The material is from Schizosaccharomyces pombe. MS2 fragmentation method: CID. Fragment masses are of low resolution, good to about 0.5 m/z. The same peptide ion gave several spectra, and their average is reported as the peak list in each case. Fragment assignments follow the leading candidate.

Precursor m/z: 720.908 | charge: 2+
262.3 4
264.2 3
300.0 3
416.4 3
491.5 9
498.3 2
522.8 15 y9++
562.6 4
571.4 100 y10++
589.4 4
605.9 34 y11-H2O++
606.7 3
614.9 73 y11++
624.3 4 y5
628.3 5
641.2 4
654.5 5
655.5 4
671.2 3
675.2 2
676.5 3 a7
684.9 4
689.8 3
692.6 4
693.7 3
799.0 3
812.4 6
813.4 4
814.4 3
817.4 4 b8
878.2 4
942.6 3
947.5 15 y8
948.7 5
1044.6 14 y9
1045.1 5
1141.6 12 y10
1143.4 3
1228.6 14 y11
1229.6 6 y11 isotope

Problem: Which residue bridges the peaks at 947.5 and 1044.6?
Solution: A residue mass of 97.1, that of proline (P), matches the observed gap of 97.1.

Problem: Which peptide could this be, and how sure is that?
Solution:
* VLSPPPIITNFDK | 0.99

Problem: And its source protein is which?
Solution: SH3 domain-containing protein C23A1.17 (SPAC23A1.17, O42854), residues 595 to 607.

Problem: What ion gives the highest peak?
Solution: Peak at m/z 571.4, assigned y10++: the last 10 residues (PPPIITNFDK), charge 2+.